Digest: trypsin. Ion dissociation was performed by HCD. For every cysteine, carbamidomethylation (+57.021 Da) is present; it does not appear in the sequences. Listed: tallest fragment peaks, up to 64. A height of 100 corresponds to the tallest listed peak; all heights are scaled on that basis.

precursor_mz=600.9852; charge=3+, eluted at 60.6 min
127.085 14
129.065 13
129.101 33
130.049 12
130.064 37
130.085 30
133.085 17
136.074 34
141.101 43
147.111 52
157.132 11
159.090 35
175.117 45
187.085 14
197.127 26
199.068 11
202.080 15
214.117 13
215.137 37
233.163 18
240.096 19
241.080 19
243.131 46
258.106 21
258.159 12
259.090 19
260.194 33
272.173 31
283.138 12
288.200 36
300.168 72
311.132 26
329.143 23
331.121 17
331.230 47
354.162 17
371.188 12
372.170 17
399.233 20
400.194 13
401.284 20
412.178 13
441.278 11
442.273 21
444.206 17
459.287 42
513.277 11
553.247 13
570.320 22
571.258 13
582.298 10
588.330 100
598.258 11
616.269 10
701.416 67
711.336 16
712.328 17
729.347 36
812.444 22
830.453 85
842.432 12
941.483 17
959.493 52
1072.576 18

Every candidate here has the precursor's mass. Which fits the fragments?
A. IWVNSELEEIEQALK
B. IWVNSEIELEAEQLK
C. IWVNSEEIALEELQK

Choice A, IWVNSELEEIEQALK. The b and y ion matches total 14 for A, 11 for B and 7 for C.

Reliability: firm
Peak labels:
- 147.111: y1
- 260.194: y2
- 331.230: y3
- 459.287: y4
- 588.330: y5
- 701.416: y6
- 830.453: y7
- 959.493: y8
- 1072.576: y9
- 300.168: b2
- 399.233: b3
- 513.277: b4
- 729.347: b6
- 842.432: b7
- 129.101: y1-H2O
- 130.085: y1-NH3
- 441.278: y4-H2O
- 570.320: y5-H2O
- 812.444: y7-H2O
- 941.483: y8-H2O
- 582.298: b5-H2O
- 711.336: b6-H2O
- 712.328: b6-NH3
- 272.173: a2
- 202.080: internal-NS
- 214.117: internal-VN
- 215.137: internal-EL-CO
- 240.096: internal-EQ-H2O
- 241.080: internal-EE-H2O
- 243.131: internal-EL
- 258.106: internal-EQ
- 259.090: internal-EE
- 311.132: internal-EQA-H2O
- 329.143: internal-EQA
- 331.121: internal-NSE
- 354.162: internal-ELE-H2O
- 371.188: internal-IEQ
- 372.170: internal-ELE
- 400.194: internal-WVN
- 444.206: internal-NSEL
- 159.090: immonium W